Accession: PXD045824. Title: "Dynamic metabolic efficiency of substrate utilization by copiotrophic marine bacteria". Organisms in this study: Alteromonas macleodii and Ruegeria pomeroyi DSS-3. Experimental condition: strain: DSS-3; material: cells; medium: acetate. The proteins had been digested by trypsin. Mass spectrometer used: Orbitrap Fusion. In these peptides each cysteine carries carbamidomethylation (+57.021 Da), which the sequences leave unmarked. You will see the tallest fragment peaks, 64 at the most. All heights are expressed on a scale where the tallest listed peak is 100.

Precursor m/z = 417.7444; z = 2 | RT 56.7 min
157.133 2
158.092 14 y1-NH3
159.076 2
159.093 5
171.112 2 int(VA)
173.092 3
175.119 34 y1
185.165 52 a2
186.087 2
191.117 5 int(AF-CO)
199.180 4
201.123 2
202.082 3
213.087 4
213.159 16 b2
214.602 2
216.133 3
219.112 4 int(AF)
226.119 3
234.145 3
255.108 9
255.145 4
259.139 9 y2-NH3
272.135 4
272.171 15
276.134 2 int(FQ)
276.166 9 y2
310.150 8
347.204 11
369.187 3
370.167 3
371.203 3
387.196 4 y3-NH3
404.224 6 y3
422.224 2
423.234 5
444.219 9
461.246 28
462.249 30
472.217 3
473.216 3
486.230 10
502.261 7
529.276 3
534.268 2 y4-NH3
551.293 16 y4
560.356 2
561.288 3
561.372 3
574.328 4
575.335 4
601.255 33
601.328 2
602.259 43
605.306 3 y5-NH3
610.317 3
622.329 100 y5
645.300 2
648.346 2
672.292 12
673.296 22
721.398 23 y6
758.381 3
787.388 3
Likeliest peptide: IVAFQTR, 0.99
Mods: none
Chemical formula: C38H63N11O10
Error: -2.0 ppm
Cleavages seen: 6 of 6
Protein: Adenylyl-sulfate kinase (sat, Q5LV02)
Measured neutral mass: 833.474 Da